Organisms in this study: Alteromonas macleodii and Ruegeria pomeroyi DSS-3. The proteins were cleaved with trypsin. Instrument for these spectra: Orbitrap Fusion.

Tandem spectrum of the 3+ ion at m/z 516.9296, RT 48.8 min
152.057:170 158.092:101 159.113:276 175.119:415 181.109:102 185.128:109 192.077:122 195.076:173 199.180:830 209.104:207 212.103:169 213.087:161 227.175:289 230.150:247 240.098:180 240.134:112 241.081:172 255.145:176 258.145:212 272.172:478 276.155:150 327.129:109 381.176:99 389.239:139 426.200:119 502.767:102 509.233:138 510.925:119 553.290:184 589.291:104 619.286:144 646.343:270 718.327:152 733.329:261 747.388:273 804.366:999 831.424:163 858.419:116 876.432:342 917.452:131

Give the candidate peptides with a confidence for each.
QESVTKETEQLEK
Certainty: secure

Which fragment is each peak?
240.098 = b2-H2O+ | 241.081 = b2-NH3+ | 258.145 = y2-H2O+ | 276.155 = y2+ | 327.129 = b3-H2O+ | 389.239 = y3+ | 426.200 = b4-H2O+ | 502.767 = y8++ | 510.925 = parent-H2O+++ | 553.290 = y9++ | 646.343 = y5+ | 747.388 = y6+ | 858.419 = y7-H2O+ | 876.432 = y7+